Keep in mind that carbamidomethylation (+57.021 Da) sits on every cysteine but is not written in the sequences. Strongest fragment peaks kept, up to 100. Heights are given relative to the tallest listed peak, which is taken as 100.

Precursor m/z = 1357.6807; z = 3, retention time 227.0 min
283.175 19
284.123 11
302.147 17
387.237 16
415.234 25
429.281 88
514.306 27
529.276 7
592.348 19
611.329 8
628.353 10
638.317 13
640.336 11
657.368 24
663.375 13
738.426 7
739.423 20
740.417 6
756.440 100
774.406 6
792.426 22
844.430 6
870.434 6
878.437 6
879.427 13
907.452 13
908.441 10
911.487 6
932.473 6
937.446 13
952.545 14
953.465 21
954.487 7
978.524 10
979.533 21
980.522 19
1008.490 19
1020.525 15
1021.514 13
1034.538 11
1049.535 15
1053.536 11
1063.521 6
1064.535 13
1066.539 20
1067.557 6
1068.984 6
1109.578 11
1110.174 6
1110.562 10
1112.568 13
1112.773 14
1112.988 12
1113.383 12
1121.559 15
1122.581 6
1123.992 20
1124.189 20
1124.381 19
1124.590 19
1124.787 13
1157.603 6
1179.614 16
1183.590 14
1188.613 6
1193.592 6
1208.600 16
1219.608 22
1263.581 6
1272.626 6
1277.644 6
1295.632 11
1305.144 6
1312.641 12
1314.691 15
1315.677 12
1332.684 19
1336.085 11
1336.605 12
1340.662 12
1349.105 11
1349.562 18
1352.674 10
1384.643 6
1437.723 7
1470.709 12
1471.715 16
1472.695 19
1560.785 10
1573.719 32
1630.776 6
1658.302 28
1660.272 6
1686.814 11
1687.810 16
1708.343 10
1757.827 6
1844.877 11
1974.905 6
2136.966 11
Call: KNPFGLVPVLENSQGQLIYESAITCEYLDEAYPGKK
How sure: confident
Modifications: only the fixed ones | Elemental formula: C184H284N44O58S | Theoretical neutral mass: 4070.0347 Da | Mass error: -3.5 ppm | Intensity explained: 43% | Cleavages seen: 18 of 35 | Source protein: Glutathione S-transferase omega-1 (GSTO1, P78417) | Residues: 66-101 | Observed mass: 4070.020 Da | Order taken from the database: K1-L6, P8-V9, L10-L17, Y19-E20, P33-K36
Fragment assignments:
int(PGK): 283.175
int(PFG): 302.147
int(PFGL): 415.234
y4: 429.281
y5: 592.348
b6-NH3: 640.336
b6: 657.368
y6: 663.375
b7-H2O: 738.426
b7-NH3: 739.423
b7: 756.440
y7-H2O: 774.406
y7: 792.426
y15-H2O(2+): 870.434
y15(2+): 879.427
y8: 907.452
b17(2+): 911.487
b9: 952.545
y9: 1020.525
y18(2+): 1068.984
b21(2+): 1157.603
y10: 1183.590
y11-NH3: 1295.632
y11: 1312.641
y12: 1472.695
y13: 1573.719
y29(2+): 1658.302
y14: 1686.814
y14 13C: 1687.810
y15: 1757.827
y16: 1844.877
y18: 2136.966

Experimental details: Taxonomy: Homo sapiens. The sample: material: glioblastoma cell line cells. Acquired with HCD fragmentation.